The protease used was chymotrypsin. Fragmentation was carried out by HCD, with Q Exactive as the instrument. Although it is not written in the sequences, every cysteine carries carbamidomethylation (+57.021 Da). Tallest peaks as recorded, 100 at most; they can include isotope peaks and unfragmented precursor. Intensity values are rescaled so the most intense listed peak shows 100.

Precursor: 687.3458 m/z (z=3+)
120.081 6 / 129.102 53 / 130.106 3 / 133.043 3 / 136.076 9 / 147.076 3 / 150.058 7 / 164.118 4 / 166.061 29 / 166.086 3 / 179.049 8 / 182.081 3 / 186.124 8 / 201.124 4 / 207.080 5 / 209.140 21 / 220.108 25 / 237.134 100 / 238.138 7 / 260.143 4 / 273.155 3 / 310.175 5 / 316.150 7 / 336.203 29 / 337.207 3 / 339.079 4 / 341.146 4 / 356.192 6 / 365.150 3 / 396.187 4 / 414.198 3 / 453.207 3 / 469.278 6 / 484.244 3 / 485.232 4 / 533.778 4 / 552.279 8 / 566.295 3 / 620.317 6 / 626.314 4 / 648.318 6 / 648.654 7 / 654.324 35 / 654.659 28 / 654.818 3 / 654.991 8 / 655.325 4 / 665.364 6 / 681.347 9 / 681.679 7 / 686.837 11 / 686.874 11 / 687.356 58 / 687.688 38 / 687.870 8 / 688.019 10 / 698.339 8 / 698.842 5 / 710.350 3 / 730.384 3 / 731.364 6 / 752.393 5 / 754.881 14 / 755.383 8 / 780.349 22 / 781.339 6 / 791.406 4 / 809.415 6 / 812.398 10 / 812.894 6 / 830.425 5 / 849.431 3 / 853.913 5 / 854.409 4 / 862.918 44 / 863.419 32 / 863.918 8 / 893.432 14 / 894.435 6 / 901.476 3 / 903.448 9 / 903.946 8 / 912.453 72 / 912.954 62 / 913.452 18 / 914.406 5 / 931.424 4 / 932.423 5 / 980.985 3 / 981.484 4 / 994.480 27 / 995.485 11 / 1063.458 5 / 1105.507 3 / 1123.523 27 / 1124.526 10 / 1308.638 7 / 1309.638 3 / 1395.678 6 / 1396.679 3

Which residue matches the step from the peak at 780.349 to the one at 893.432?
The residue matching the gap of 113.083 is leucine or isoleucine (L/I), residue mass 113.084.

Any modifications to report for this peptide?
Nope.

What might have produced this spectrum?
VHVTDLSGKETICRVTGGM (0.99)

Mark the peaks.
133.043 [Imm-C(cam)], 150.058 [y1], 186.124 [GK internal], 201.124 [VT internal], 207.080 [y2], 209.140 [a2], 237.134 [b2], 238.138 [b2+i], 273.155 [SGK internal], 316.150 [VTD internal], 336.203 [b3], 337.207 [b3+i], 365.150 [y4], 453.207 [HVTD internal], 533.778 [b10²⁺], 552.279 [b5], 620.317 [y6], 626.314 [y11²⁺], 654.324 [y18³⁺], 654.659 [y18³⁺+i], 654.818 [y12²⁺], 654.991 [y18³⁺+2i], 655.325 [y18³⁺+3i], 665.364 [b6], 681.347 [p-H2O³⁺], 681.679 [p-H2O³⁺+i], 698.339 [y13²⁺], 698.842 [y13²⁺+i], 752.393 [b7], 754.881 [y14²⁺], 755.383 [y14²⁺+i], 780.349 [y7], 791.406 [b8-H2O], 809.415 [b8], 812.398 [y15²⁺], 812.894 [y15²⁺+i], 853.913 [y16-H2O²⁺], 854.409 [y16-H2O²⁺+i], 862.918 [y16²⁺], 863.419 [y16²⁺+i], 863.918 [y16²⁺+2i], 893.432 [y8], 894.435 [y8+i], 903.448 [y17-H2O²⁺], 903.946 [y17-H2O²⁺+i], 912.453 [y17²⁺], 912.954 [y17²⁺+i], 913.452 [y17²⁺+2i], 980.985 [y18²⁺], 981.484 [y18²⁺+i], 994.480 [y9], 995.485 [y9+i], 1105.507 [y10-H2O], 1123.523 [y10], 1124.526 [y10+i], 1308.638 [y12], 1309.638 [y12+i], 1395.678 [y13], 1396.679 [y13+i]